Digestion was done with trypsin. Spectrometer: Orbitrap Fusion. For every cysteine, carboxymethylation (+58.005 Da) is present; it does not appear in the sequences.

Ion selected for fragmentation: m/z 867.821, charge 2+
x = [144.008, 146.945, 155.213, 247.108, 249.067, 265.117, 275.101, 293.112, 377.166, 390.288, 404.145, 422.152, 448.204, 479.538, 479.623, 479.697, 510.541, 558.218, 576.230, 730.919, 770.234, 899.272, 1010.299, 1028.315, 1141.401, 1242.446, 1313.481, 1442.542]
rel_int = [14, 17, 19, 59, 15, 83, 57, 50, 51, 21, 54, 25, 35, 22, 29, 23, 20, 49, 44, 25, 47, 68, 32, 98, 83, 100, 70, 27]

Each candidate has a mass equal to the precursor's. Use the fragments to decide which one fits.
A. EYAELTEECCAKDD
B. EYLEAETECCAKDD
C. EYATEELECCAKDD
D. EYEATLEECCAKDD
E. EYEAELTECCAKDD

EYEATLEECCAKDD, listed as D. Matched b and y ions: 8 for A, 6 for B, 7 for C, 11 for D and 9 for E.

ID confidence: 0.99
Explained peaks: [(1242.446, "y10"), (1028.315, "y8"), (265.117, "a2"), (1141.401, "y9"), (1313.481, "y11"), (899.272, "y7"), (275.101, "b2-H2O"), (404.145, "b3-H2O"), (377.166, "y3"), (293.112, "b2"), (770.234, "y6"), (576.230, "b5-H2O"), (448.204, "y4"), (1010.299, "y8-H2O"), (1442.542, "y12"), (422.152, "b3")]